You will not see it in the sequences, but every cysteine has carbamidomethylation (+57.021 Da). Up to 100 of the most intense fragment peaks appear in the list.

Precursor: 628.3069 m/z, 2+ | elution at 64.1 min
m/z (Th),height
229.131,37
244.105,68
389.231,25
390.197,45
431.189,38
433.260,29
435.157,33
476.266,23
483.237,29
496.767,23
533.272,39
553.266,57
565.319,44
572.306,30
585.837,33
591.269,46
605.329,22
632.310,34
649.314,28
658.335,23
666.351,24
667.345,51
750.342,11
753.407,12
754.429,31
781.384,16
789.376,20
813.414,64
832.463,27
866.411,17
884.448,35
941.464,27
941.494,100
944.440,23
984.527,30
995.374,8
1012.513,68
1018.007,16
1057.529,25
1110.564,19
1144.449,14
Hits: {"GWAGAFLYNEK": 0.99}
Modified residues: none
Share of listed intensity explained: 32%
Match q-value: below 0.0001
Protein's organism: Flavobacterium johnsoniae
Observed mass: 1254.599 Da
Labelled peaks:
390.197: y3
553.266: y4
666.351: y5
813.414: y6
884.448: y7
941.464: y8
1012.513: y9
244.105: b2
866.411: b8
649.314: y5-NH3

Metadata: organism=Flavobacterium johnsoniae. Experimental condition: medium: CYE medium. The digesting enzyme was trypsin. Acquired on timsTOF Pro.